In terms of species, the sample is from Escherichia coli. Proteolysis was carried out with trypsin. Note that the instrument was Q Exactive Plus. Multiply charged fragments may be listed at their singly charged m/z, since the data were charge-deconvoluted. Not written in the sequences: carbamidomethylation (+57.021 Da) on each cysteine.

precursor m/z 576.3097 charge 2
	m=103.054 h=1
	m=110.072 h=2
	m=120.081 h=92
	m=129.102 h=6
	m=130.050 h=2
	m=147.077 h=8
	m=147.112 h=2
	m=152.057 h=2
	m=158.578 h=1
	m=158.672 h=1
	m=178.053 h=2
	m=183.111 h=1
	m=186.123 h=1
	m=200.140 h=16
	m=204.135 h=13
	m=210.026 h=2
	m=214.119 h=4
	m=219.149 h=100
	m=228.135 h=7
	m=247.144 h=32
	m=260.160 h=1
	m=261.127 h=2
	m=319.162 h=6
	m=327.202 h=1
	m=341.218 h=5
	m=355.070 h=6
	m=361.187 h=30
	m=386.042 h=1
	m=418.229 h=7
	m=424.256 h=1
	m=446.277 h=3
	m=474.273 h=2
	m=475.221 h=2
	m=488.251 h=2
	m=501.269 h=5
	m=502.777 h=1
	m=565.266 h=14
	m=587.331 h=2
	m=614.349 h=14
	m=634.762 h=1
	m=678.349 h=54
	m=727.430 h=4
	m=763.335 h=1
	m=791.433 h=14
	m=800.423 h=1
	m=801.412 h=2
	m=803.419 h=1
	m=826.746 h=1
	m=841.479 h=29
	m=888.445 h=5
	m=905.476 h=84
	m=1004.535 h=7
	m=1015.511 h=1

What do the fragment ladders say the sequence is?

The neutral mass is 1150.605 Da for the 2+ precursor at m/z 576.3097.

y ladder (C-terminus first), start = water + proton (19.018):
y1 147.112: +128.094 = K
y2 204.135: +57.023 = G
y3 319.162: +115.027 = D
y4 418.229: +99.067 = V
y5 565.266: +147.037 = M(+15.99)
y6 678.349: +113.083 = L/I
y7 791.433: +113.084 = L/I
y8 905.476: +114.043 = N
y9 1004.535: +99.059 = V
What is left from the last y ion to MH+: 147.08 = F

b ladder (N-terminus first), start = proton (1.007):
b2 247.144: +246.137 = a gap that fits F + V (order open)
b3 361.187: +114.043 = N
b4 474.273: +113.086 = L/I

Peptide matched to the spectrum: FVNILM[Oxidation]VDGK, computed mass 1150.606 Da. The mass differences alone cannot distinguish L from I.

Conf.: high, 99%
Peak identities: 120.081 [Imm-F] | 129.102 [y1-H2O+] | 147.112 [y1+] | 186.123 [y2-H2O+] | 200.140 [internal-NI-CO] | 204.135 [y2+] | 214.119 [internal-VN] | 219.149 [a2+] | 228.135 [internal-NI] | 247.144 [b2+] | 261.127 [internal-LM[Oxidation]] | 319.162 [y3+] | 327.202 [internal-VNI] | 341.218 [internal-NIL] | 361.187 [b3+] | 418.229 [y4+] | 446.277 [a4+] | 474.273 [b4+] | 475.221 [internal-LM[Oxidation]VD] | 488.251 [internal-NILM[Oxidation]] | 501.269 [y5-CH4SO+] | 502.777 [y9++] | 565.266 [y5+] | 614.349 [y6-CH4SO+] | 678.349 [y6+] | 727.430 [y7-CH4SO+] | 791.433 [y7+] | 841.479 [y8-CH4SO+] | 888.445 [y8-NH3+] | 905.476 [y8+] | 1004.535 [y9+]